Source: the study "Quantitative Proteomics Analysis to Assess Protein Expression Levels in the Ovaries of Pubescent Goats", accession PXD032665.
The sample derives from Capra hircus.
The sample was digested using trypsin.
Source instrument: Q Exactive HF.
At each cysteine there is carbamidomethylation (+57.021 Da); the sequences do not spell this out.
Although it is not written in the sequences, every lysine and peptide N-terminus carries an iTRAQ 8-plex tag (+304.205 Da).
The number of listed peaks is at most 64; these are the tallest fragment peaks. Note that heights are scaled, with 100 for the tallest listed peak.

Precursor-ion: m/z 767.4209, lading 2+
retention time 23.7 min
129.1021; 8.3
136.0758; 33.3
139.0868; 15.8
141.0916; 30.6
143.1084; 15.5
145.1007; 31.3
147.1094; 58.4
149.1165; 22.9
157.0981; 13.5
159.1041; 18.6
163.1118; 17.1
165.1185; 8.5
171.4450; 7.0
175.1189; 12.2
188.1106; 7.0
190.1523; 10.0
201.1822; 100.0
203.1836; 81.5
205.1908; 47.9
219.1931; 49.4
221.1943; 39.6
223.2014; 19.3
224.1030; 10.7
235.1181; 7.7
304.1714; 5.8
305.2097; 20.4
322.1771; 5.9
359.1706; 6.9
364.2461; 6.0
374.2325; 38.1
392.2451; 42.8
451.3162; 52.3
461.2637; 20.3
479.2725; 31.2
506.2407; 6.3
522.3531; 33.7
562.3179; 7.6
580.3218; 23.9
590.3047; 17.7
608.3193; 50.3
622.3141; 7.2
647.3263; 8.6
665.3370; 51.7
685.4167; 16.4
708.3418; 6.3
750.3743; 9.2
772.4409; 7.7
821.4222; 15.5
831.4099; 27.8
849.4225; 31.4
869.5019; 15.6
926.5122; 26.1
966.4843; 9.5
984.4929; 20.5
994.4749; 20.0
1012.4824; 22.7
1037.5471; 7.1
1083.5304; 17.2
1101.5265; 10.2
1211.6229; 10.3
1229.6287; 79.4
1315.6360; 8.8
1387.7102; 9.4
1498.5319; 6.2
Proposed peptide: SSEGPSYAK
P(correct): 0.99
Molecular formula: C53[13C]14H108N16[15N]2O22; Calculated mass: 1532.8296 Da; Error: -1.5 ppm; Matched intensity: 42%; Bond coverage: 8 of 8; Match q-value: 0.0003; Observed mass: 1532.827 Da
Peaks accounted for:
y1	451.3162
y2	522.3531
y3	685.4167
y4	772.4409
y5	869.5019
y6	926.5122
b1	392.2451
b2	479.2725
b3	608.3193
b4	665.3370
b6	849.4225
b7	1012.4824
b8	1083.5304
y7-H2O	1037.5471
b2-H2O	461.2637
b3-H2O	590.3047
b4-H2O	647.3263
b6-H2O	831.4099
b7-H2O	994.4749
a1	364.2461
a3	580.3218
a6	821.4222
a7	984.4929
Y immonium	136.0758
intact tag	305.2097